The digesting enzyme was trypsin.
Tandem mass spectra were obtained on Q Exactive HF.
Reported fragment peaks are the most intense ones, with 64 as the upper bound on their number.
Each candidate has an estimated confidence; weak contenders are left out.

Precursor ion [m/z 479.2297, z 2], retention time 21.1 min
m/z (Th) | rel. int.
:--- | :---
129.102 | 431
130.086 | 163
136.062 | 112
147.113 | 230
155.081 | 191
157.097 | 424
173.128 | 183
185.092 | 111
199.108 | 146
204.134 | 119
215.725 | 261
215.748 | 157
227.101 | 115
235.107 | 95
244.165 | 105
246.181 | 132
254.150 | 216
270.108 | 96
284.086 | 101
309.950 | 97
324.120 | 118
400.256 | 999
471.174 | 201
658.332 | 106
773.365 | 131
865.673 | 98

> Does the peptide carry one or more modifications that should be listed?
No.

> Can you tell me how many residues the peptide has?
9 residues in total.

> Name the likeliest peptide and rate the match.
SPEEDPGVK
ID confidence: 0.99
Next best: none in contention

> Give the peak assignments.
* 129.102 = y1-H2O
* 130.086 = y1-NH3
* 147.113 = y1
* 155.081 = int PG
* 157.097 = a2
* 185.092 = b2
* 199.108 = int PE-CO
* 227.101 = int PE
* 246.181 = y2
* 254.150 = int PGV
* 270.108 = int DPG
* 400.256 = y4
* 471.174 = int PEED
* 773.365 = y7

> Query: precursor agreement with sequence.
Referenced to the computed m/z of 479.2298, the error is -0.3 ppm.